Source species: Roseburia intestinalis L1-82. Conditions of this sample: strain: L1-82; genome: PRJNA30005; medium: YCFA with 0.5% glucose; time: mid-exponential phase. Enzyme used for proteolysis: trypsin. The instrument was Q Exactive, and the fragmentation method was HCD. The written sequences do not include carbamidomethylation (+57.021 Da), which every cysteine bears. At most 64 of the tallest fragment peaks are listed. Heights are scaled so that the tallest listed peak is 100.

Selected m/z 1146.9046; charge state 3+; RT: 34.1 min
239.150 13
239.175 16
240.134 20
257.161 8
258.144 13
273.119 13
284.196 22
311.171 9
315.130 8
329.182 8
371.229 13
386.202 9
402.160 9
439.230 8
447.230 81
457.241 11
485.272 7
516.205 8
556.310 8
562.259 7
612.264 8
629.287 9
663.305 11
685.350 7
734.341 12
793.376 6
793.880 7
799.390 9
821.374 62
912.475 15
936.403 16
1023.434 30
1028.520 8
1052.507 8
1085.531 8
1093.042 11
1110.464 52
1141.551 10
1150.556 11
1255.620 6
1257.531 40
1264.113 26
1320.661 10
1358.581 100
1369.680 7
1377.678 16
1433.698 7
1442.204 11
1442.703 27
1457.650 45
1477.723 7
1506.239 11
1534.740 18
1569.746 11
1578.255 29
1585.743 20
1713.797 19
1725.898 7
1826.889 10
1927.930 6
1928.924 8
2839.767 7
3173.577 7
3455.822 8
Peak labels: 240.134 -> internal EK-H2O, 257.161 -> internal QK, 258.144 -> internal EK, 273.119 -> y5-NH3++, 284.196 -> b3, 315.130 -> internal AEN, 371.229 -> b4, 447.230 -> y4, 485.272 -> b6, 556.310 -> b7, 562.259 -> y5, 663.305 -> y6, 685.350 -> b8, 734.341 -> y7, 793.376 -> y15++, 793.880 -> y15++ isotope, 799.390 -> b9, 821.374 -> y8, 912.475 -> b10, 936.403 -> y9, 1023.434 -> y10, 1028.520 -> y19++, 1052.507 -> y30+++, 1085.531 -> y31+++, 1093.042 -> y20++, 1110.464 -> y11, 1141.551 -> y21-H2O++, 1150.556 -> y21++, 1257.531 -> y12, 1264.113 -> y23++, 1320.661 -> y24++, 1358.581 -> y13, 1377.678 -> y25++, 1433.698 -> y26-NH3++, 1442.204 -> y26++, 1442.703 -> y26++ isotope, 1457.650 -> y14, 1477.723 -> y27++, 1506.239 -> y28++, 1534.740 -> y29++, 1569.746 -> y30-NH3++, 1578.255 -> y30++, 1585.743 -> y15, 1713.797 -> y16, 1725.898 -> b17, 1826.889 -> y17, 1927.930 -> y18, 1928.924 -> y18 isotope
Rank 1: LAVSGGAENINLDEKTIQKVTFSSDSATDSNAR (0.99)
PTMs: none | Elemental formula: C143H236N42O56 | Monoisotopic mass: 3437.6910 Da | Error: +0.3 ppm | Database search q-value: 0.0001 | Source protein: Membrane-associated protease 1 (RIL182_02786, C7GEF0) | Residues: 5-37